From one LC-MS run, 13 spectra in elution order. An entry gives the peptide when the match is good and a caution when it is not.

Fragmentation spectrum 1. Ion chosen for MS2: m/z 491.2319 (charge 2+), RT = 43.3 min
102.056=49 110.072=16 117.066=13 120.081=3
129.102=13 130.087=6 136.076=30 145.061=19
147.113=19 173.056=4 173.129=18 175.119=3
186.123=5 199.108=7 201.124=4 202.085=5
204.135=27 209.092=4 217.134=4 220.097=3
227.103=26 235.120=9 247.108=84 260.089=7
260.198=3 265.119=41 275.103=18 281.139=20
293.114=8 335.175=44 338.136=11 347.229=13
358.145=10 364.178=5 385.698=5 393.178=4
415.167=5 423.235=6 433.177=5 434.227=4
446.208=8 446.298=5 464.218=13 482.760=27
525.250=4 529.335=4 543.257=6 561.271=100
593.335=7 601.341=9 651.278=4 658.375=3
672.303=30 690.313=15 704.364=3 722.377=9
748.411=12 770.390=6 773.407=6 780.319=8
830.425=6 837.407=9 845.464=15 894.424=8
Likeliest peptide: SGDEM(ox)VSLK (probable)
Mass error: +0.8 ppm | Explained intensity: 22%
Identified fragments:
| m/z | ion |
|---|---|
| 147.11 | y1+ |
| 260.20 | y2+ |
| 347.23 | y3+ |
| 446.30 | y4+ |
| 593.34 | y5+ |
| 722.38 | y6+ |
| 837.41 | y7+ |
| 894.42 | y8+ |
| 145.06 | b2+ |
| 260.09 | b3+ |
| 129.10 | y1-H2O+ |
| 130.09 | y1-NH3+ |
| 529.34 | y5-CH4SO+ |
| 658.38 | y6-CH4SO+ |
| 704.36 | y6-H2O+ |
| 773.41 | y7-CH4SO+ |
| 830.43 | y8-CH4SO+ |
| 117.07 | a2+ |
| 102.06 | Imm-E |

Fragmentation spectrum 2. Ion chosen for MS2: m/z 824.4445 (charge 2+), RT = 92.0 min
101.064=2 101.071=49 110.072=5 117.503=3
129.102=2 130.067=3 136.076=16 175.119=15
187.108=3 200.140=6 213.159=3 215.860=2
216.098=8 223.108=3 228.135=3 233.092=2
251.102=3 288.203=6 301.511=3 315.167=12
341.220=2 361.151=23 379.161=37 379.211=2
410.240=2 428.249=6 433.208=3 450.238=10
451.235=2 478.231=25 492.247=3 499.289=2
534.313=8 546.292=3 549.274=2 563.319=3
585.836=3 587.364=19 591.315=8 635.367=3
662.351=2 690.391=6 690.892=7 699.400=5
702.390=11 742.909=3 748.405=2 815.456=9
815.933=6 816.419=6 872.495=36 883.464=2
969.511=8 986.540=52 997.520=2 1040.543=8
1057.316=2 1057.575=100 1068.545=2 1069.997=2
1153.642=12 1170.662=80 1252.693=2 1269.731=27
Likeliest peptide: YSQVLANGLDNK(cam)LR (favoured)
Identified fragments:
| m/z | ion |
|---|---|
| 175.12 | y1+ |
| 288.20 | y2+ |
| 587.36 | y4+ |
| 702.39 | y5+ |
| 872.50 | y7+ |
| 986.54 | y8+ |
| 1057.58 | y9+ |
| 1170.66 | y10+ |
| 585.84 | y10++ |
| 1269.73 | y11+ |
| 635.37 | y11++ |
| 699.40 | y12++ |
| 742.91 | y13++ |
| 251.10 | b2+ |
| 379.16 | b3+ |
| 478.23 | b4+ |
| 591.32 | b5+ |
| 662.35 | b6+ |
| 969.51 | y8-NH3+ |
| 1040.54 | y9-NH3+ |
| 1153.64 | y10-NH3+ |
| 1252.69 | y11-NH3+ |
| 690.39 | y12-H2O++ |
| 233.09 | b2-H2O+ |
| 361.15 | b3-H2O+ |
| 223.11 | a2+ |
| 450.24 | a4+ |
| 563.32 | a5+ |
| 815.93 | precursor-NH3++ |
| 200.14 | int(QV-CO) |
| 213.16 | int(VL) |
| 216.10 | int(SQ) |
| 228.14 | int(QV) |
| 315.17 | int(SQV) |
| 341.22 | int(QVL) |
| 428.25 | int(SQVL) |
| 101.07 | Imm-Q |
| 136.08 | Imm-Y |
| 690.89 | y12-H2O++ isotope |

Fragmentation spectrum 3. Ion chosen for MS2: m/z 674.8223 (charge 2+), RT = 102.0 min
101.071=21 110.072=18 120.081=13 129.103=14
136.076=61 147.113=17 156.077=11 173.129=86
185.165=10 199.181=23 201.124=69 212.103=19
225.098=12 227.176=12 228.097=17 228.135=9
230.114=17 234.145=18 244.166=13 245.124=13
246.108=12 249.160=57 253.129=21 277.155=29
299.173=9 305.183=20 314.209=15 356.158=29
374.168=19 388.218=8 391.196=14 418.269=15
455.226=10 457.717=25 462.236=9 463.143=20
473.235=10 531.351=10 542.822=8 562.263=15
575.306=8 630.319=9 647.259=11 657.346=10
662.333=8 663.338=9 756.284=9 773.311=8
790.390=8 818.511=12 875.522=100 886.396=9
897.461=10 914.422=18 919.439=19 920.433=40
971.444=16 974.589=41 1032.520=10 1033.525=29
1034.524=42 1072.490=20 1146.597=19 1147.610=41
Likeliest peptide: LYTGPGLAIHC(cam)M(ox) (uncertain)
Identified fragments:
| m/z | ion |
|---|---|
| 463.14 | y3+ |
| 647.26 | y5+ |
| 914.42 | y8+ |
| 457.72 | y8++ |
| 971.44 | y9+ |
| 1072.49 | y10+ |
| 277.16 | b2+ |
| 249.16 | a2+ |
| 212.10 | int(GPG) |
| 110.07 | Imm-H |
| 136.08 | Imm-Y |

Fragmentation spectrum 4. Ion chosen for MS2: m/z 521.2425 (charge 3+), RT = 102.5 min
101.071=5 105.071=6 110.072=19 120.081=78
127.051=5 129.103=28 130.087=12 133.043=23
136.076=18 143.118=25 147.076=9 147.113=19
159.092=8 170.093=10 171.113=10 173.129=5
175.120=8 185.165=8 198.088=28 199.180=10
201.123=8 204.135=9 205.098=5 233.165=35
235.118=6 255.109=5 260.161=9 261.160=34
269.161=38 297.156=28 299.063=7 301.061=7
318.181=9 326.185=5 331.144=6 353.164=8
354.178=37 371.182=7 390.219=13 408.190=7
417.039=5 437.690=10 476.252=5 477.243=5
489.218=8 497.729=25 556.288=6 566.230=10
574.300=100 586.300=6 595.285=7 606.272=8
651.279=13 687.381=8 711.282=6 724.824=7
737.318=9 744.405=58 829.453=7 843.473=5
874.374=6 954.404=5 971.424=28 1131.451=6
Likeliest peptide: IFGIC(cam)PHMTEDNK (probable); IFGLC(cam)PHMTEDNK (outside chance)
Mass alone cannot separate the I and L versions.
Mass error: -0.5 ppm | Explained intensity: 38%
Identified fragments, assuming the first:
| m/z | ion |
|---|---|
| 147.11 | y1+ |
| 606.27 | y5+ |
| 737.32 | y6+ |
| 874.37 | y7+ |
| 437.69 | y7++ |
| 971.42 | y8+ |
| 1131.45 | y9+ |
| 566.23 | y9++ |
| 724.82 | y12++ |
| 261.16 | b2+ |
| 318.18 | b3+ |
| 651.28 | b11++ |
| 129.10 | y1-H2O+ |
| 130.09 | y1-NH3+ |
| 954.40 | y8-NH3+ |
| 233.17 | a2+ |
| 331.14 | int(GIC(cam)) |
| 110.07 | Imm-H |
| 120.08 | Imm-F |
| 133.04 | Imm-C(cam) |

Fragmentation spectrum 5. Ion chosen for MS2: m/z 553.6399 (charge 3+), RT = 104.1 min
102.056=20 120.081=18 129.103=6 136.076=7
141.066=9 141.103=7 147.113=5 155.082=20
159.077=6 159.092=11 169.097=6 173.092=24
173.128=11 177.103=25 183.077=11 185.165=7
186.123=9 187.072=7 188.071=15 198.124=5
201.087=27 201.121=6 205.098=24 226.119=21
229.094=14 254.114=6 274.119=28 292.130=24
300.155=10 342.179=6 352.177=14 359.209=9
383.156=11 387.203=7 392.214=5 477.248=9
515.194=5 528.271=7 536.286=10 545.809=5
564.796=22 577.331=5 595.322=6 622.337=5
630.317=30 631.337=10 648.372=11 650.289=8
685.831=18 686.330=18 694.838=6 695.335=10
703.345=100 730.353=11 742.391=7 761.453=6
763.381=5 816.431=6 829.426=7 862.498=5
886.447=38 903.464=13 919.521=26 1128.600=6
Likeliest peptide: ADLVNNLGTIAK(cam)SGTK (uncertain)
Identified fragments:
| m/z | ion |
|---|---|
| 147.11 | y1+ |
| 392.21 | y4+ |
| 577.33 | y5+ |
| 648.37 | y6+ |
| 761.45 | y7+ |
| 862.50 | y8+ |
| 919.52 | y9+ |
| 187.07 | b2+ |
| 300.16 | b3+ |
| 129.10 | y1-H2O+ |
| 631.34 | y6-NH3+ |
| 622.34 | y12-NH3++ |
| 159.08 | a2+ |

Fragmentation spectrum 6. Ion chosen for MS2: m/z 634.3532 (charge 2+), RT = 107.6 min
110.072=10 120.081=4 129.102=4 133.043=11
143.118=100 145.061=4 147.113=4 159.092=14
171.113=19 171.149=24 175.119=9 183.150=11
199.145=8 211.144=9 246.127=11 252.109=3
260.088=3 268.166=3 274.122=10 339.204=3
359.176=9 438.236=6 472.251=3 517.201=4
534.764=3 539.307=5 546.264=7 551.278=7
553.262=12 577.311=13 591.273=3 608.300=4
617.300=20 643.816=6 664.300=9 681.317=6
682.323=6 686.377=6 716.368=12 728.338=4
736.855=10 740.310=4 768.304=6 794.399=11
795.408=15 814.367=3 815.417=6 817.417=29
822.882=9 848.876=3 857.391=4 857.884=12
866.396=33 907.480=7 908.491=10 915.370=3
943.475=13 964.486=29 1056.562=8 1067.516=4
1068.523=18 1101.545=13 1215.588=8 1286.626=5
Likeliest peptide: LPIQEFHLNR as its M+1 isotope (probable)
Explained intensity: 14% | Taxon: Gallus gallus
Identified fragments:
| m/z | ion |
|---|---|
| 175.12 | y1+ |
| 539.31 | y4+ |
| 686.38 | y5+ |
| 815.42 | y6+ |
| 943.48 | y7+ |
| 1056.56 | y8+ |
| 577.31 | y9++ |
| 211.14 | b2+ |
| 183.15 | a2+ |
| 110.07 | Imm-H |
| 120.08 | Imm-F |

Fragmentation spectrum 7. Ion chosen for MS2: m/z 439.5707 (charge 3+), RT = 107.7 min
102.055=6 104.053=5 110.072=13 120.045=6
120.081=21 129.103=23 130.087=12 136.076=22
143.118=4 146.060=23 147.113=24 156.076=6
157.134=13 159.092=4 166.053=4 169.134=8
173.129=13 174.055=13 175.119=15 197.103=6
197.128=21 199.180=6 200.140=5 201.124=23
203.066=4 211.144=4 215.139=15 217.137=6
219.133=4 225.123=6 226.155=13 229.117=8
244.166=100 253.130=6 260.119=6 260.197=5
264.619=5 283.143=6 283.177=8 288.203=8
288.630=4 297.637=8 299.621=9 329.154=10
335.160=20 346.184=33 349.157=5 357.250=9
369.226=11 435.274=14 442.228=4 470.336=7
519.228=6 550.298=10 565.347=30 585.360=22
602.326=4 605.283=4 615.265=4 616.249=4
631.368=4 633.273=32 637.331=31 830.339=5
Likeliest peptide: GRDW(kyn)NVDLIPK (probable)
Mass error: +1.4 ppm | Explained intensity: 38%
Identified fragments:
| m/z | ion |
|---|---|
| 147.11 | y1+ |
| 244.17 | y2+ |
| 357.25 | y3+ |
| 470.34 | y4+ |
| 585.36 | y5+ |
| 329.15 | b3+ |
| 519.23 | b4+ |
| 260.12 | b4++ |
| 633.27 | b5+ |
| 129.10 | y1-H2O+ |
| 130.09 | y1-NH3+ |
| 226.16 | y2-H2O+ |
| 197.10 | b2-NH3+ |
| 156.08 | b3-H2O++ |
| 615.27 | b5-H2O+ |
| 616.25 | b5-NH3+ |
| 830.34 | b7-NH3+ |
| 605.28 | a5+ |
| 442.23 | int(NVDL) |
| 159.09 | Imm-W |

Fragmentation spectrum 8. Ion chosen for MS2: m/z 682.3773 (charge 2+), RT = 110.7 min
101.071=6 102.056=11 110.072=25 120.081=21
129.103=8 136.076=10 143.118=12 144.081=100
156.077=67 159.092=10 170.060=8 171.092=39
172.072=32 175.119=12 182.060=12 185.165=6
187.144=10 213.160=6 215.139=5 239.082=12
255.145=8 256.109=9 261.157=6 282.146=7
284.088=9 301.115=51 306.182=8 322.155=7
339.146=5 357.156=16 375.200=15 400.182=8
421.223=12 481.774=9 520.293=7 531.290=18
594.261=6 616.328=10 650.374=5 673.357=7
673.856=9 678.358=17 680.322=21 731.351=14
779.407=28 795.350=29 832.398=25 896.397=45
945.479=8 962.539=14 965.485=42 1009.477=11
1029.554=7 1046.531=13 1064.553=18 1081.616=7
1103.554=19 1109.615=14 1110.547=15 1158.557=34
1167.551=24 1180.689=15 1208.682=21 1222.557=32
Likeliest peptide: APIRPDVVNFVH (uncertain)
Identified fragments:
| m/z | ion |
|---|---|
| 156.08 | y1+ |
| 255.15 | y2+ |
| 650.37 | b6+ |
| 962.54 | b9+ |
| 481.77 | b9++ |
| 1109.62 | b10+ |
| 1208.68 | b11+ |
| 1064.55 | y9-H2O+ |
| 1081.62 | a10+ |
| 1180.69 | a11+ |
| 673.86 | precursor-NH3++ |
| 110.07 | Imm-H |
| 120.08 | Imm-F |

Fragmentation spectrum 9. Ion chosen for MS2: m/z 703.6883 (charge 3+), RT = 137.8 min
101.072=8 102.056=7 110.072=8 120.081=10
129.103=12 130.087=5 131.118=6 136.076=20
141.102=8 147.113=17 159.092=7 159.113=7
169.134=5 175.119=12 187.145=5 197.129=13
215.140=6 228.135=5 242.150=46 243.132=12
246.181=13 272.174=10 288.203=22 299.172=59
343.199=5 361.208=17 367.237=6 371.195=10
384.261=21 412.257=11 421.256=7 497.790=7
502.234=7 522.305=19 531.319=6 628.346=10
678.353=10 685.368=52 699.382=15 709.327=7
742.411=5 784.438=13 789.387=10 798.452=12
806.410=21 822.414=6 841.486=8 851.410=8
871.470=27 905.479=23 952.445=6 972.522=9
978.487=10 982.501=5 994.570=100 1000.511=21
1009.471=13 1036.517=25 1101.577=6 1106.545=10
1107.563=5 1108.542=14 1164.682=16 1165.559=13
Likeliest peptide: GGLDVSHGQTGVESVYTVFR as its M+1 isotope (secure)
Explained intensity: 28% | Taxon: Gallus gallus
Identified fragments:
| m/z | ion |
|---|---|
| 175.12 | y1+ |
| 421.26 | y3+ |
| 522.31 | y4+ |
| 685.37 | y5+ |
| 784.44 | y6+ |
| 871.47 | y7+ |
| 1000.51 | y8+ |
| 228.14 | b3+ |
| 851.41 | b9+ |
| 952.45 | b10+ |
| 1009.47 | b11+ |
| 1108.54 | b12+ |
| 982.50 | y8-H2O+ |
| 101.07 | Imm-Q |
| 102.06 | Imm-E |
| 110.07 | Imm-H |
| 120.08 | Imm-F |
| 136.08 | Imm-Y |

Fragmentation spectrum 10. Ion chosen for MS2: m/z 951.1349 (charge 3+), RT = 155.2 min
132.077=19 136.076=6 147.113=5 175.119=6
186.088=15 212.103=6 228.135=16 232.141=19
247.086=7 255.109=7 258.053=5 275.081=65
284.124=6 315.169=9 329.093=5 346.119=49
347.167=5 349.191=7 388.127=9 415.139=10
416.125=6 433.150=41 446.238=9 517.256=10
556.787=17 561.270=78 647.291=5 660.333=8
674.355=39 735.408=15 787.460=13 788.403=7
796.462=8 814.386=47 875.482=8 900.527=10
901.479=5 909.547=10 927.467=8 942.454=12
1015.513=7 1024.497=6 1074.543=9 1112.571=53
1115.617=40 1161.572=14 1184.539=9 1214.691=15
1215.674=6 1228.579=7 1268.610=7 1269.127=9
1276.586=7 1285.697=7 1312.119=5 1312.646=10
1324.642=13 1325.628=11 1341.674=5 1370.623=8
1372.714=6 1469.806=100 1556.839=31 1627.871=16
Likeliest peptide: LNSPC(cam)IMVVNHDASSIPNLQVDVDGR as its M+1 isotope (probable)
Explained intensity: 25% | Taxon: Gallus gallus
Identified fragments:
| m/z | ion |
|---|---|
| 175.12 | y1+ |
| 232.14 | y2+ |
| 347.17 | y3+ |
| 446.24 | y4+ |
| 561.27 | y5+ |
| 660.33 | y6+ |
| 788.40 | y7+ |
| 901.48 | y8+ |
| 1015.51 | y9+ |
| 1112.57 | y10+ |
| 556.79 | y10++ |
| 1268.61 | y23++ |
| 1312.12 | y24++ |
| 228.14 | b2+ |
| 315.17 | b3+ |
| 1074.54 | y20-H2O++ |

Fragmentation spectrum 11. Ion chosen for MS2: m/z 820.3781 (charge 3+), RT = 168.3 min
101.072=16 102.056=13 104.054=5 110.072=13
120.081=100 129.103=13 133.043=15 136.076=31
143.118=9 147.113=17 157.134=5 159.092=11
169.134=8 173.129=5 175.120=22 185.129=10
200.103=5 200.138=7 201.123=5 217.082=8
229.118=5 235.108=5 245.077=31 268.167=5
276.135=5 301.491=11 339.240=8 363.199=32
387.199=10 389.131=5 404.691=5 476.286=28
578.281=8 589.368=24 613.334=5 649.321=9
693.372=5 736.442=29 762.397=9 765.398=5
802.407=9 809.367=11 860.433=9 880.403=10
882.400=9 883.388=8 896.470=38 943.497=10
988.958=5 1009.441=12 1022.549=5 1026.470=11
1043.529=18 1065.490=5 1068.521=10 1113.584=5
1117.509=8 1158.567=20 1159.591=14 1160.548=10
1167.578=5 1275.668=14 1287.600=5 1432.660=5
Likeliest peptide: QALDHFNAEGSEDFC(cam)FLLSTR as its M+2 isotope (secure)
Explained intensity: 62%
Identified fragments:
| m/z | ion |
|---|---|
| 175.12 | y1+ |
| 363.20 | y3+ |
| 476.29 | y4+ |
| 589.37 | y5+ |
| 736.44 | y6+ |
| 896.47 | y7+ |
| 1043.53 | y8+ |
| 1158.57 | y9+ |
| 1287.60 | y10+ |
| 200.10 | b2+ |
| 1026.47 | b9+ |
| 809.37 | b7-NH3+ |
| 404.69 | b7-H2O++ |
| 880.40 | b8-NH3+ |
| 1009.44 | b9-NH3+ |
| 1065.49 | b10-H2O+ |
| 101.07 | a1+ |
| 157.13 | int(AL-CO) |
| 173.13 | int(LS-CO) |
| 185.13 | int(AL) |
| 201.12 | int(LS) |
| 217.08 | int(SE) |
| 229.12 | int(LD) |
| 245.08 | int(ED) |
| 389.13 | int(GSED) |
| 102.06 | Imm-E |
| 110.07 | Imm-H |
| 120.08 | Imm-F |
| 133.04 | Imm-C(cam) |

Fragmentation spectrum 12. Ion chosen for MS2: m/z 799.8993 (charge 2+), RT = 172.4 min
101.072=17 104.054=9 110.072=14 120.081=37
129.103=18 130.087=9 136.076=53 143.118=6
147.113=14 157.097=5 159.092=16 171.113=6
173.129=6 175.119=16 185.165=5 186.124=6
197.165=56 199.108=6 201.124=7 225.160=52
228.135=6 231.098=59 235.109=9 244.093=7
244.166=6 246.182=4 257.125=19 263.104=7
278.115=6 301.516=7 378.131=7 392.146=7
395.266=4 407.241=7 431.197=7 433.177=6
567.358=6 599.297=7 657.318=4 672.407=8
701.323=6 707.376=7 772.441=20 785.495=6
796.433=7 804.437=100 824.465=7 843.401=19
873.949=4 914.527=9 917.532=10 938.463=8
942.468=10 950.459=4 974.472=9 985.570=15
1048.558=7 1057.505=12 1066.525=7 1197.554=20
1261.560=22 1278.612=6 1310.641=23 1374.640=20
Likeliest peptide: (+26)-VVIGM(ox)DVAASEFYR (favoured)
Identified fragments:
| m/z | ion |
|---|---|
| 175.12 | y1+ |
| 701.32 | y5+ |
| 843.40 | y7+ |
| 942.47 | y8+ |
| 1057.51 | y9+ |
| 1261.56 | y11+ |
| 1374.64 | y12+ |
| 225.16 | b2+ |
| 395.27 | b4+ |
| 1197.55 | y11-CH4SO+ |
| 1310.64 | y12-CH4SO+ |
| 197.17 | a2+ |
| 433.18 | int(IGM(ox)D) |
| 104.05 | Imm-M |
| 120.08 | Imm-F |
| 136.08 | Imm-Y |

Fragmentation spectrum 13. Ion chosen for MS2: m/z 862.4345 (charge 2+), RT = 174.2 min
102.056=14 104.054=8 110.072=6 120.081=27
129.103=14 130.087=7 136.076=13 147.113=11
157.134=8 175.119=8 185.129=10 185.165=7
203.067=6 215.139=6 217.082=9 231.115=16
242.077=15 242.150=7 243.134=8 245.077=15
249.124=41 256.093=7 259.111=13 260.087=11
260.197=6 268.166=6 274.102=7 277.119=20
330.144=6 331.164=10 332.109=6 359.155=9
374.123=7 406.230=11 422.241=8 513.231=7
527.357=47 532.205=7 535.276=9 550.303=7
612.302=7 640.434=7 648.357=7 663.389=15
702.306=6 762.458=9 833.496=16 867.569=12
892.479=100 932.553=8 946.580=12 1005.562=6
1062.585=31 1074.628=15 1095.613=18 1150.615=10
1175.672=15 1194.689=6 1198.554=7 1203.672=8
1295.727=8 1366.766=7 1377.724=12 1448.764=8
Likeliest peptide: EFN(deam)EEGALAVLQQFK (favoured); EFNEEGALAVLQQFK as its M+1 isotope (outside chance)
Deamidation and a 13C precursor both add about 1 Da.
Identified fragments, assuming the first:
| m/z | ion |
|---|---|
| 147.11 | y1+ |
| 422.24 | y3+ |
| 550.30 | y4+ |
| 663.39 | y5+ |
| 762.46 | y6+ |
| 833.50 | y7+ |
| 946.58 | y8+ |
| 1074.63 | y10+ |
| 1203.67 | y11+ |
| 277.12 | b2+ |
| 129.10 | y1-H2O+ |
| 130.09 | y1-NH3+ |
| 259.11 | b2-H2O+ |
| 102.06 | a1+ |
| 249.12 | a2+ |
| 242.15 | int(GAL) |
| 374.12 | int(N(deam)EE) |
| 120.08 | Imm-F |

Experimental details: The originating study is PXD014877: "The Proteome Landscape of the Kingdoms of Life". Sample details: organism: Gallus gallus; fraction: high-pH fraction 7. Protease used: trypsin. Instrument and fragmentation method: Q Exactive, HCD.